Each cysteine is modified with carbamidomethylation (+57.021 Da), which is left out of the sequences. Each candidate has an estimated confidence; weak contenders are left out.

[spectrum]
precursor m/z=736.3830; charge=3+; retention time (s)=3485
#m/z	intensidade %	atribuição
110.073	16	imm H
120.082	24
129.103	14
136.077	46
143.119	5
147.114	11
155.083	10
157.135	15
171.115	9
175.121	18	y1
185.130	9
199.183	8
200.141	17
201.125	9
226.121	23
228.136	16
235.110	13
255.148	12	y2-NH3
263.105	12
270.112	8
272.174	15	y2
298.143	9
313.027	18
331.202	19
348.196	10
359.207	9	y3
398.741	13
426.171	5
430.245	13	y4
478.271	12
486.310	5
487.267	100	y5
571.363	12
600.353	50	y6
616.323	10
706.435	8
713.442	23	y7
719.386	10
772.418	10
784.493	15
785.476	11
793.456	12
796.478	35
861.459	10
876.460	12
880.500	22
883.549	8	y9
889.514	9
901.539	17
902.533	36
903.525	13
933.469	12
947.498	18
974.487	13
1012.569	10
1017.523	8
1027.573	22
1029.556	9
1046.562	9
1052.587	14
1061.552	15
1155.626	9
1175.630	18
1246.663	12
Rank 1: [+42.0106]-LLHTADTCQLEVALIGASPR (prob. 90%)
Modifications: acetylation on the N-terminus | Calculated mass: 2206.1416 Da | Bond coverage: 8 of 19 | Source protein: Glycosylated lysosomal membrane protein (GLMP, Q8WWB7) | Observed mass: 2206.127 Da

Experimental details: The sample derives from Homo sapiens. Digestion was done with trypsin. Spectra were acquired by HCD fragmentation.